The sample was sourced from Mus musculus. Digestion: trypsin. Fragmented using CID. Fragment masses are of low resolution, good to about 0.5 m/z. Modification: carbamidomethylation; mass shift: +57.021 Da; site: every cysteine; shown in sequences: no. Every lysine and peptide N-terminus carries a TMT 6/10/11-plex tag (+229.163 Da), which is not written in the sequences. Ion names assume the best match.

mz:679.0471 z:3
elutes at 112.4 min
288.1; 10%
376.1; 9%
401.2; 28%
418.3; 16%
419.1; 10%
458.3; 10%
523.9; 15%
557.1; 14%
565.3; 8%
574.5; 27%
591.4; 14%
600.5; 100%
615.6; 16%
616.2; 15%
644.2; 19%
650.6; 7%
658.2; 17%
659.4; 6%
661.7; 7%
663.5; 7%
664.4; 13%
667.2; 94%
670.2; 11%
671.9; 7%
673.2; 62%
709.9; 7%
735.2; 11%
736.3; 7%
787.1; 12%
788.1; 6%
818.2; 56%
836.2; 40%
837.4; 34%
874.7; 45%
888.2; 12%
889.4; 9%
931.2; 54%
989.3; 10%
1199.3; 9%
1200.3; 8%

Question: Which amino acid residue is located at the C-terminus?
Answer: That is arginine (R).

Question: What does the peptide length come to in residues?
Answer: The peptide is 17 residues long.

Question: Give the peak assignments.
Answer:
| m/z | ion |
|---|---|
| 288.1 | y2 +LR |
| 401.2 | y3 +L |
| 557.1 | y5 +GV |
| 787.1 | y7 +DD |
| 888.2 | y8 +T |
| 989.3 | y9 +T |
| 1199.3 | y11 +PL |
| 600.5 | y11 2+ |
| 650.6 | y12 2+ +T |
| 735.2 | b5 |
| 836.2 | b6 +T |
| 523.9 | b8 2+ +PL |
| 574.5 | b9 2+ +T |
| 818.2 | b14 2+ |
| 874.7 | b15 2+ +L |
| 931.2 | b16 2+ +L |
| 565.3 | b9-H2O 2+ |
| 615.6 | b10-H2O 2+ |
| 736.3 | b5 M+1 |
| 788.1 | y7 M+1 |
| 1200.3 | y11 M+1 |

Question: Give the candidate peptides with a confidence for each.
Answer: SLFSATPLTTDDGVLLR
Certainty: confident, 99%
Other candidates: none

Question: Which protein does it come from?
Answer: Dual E2 ubiquitin-conjugating enzyme/E3 ubiquitin-protein ligase BIRC6 (Birc6, O88738), residues 4243 to 4259.

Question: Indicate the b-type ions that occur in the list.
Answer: b5, b6, b8, b9, b14, b15 and b16.

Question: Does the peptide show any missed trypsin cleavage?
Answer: Missed sites: 0.

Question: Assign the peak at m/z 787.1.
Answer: For m/z 787.1, the assignment is y7: the last 7 residues (DDGVLLR), charge 1+.